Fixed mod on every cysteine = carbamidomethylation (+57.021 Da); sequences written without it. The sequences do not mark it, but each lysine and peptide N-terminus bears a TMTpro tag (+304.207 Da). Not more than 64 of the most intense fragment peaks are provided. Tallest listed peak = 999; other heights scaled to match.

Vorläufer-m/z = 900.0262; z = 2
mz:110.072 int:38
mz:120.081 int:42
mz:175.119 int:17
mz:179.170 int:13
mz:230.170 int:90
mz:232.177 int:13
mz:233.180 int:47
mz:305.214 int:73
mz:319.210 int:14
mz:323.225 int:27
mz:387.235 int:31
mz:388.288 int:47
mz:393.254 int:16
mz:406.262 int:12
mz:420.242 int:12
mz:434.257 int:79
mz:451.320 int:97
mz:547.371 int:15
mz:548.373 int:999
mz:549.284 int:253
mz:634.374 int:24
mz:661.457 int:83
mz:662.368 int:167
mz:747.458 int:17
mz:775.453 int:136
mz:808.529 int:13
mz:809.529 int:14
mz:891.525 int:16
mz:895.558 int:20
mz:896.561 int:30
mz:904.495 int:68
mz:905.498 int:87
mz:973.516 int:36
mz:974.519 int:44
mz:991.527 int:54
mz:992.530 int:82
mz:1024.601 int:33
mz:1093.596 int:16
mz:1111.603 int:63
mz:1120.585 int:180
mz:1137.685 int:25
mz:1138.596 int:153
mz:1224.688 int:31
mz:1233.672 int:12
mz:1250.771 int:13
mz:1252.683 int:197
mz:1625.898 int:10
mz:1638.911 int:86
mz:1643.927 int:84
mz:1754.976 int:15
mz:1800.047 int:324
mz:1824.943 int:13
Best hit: DEILESFPIK (likely, 65%) or DEILESPFIK (unlikely, 5%)
The order of two neighbouring residues is in doubt.
Fragment assignments, taking the likeliest candidate:
- 120.081: immonium F
- 305.214: whole tag
- 420.242: b1
- 451.320: y1
- 549.284: b2
- 634.374: a3
- 661.457: y3
- 662.368: b3
- 747.458: a4
- 775.453: b4
- 808.529: y4
- 809.529: y4 isotope
- 895.558: y5
- 904.495: b5
- 973.516: b6-H2O
- 974.519: b6-H2O isotope
- 991.527: b6
- 1024.601: y6
- 1120.585: b7-H2O
- 1137.685: y7
- 1138.596: b7
- 1250.771: y8

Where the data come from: This one is from Python bivittatus. The digestion used trypsin. Mass spectrometer: Q Exactive HF-X. Processing: isotope clusters collapsed and converted to charge 1; other peaks left as measured.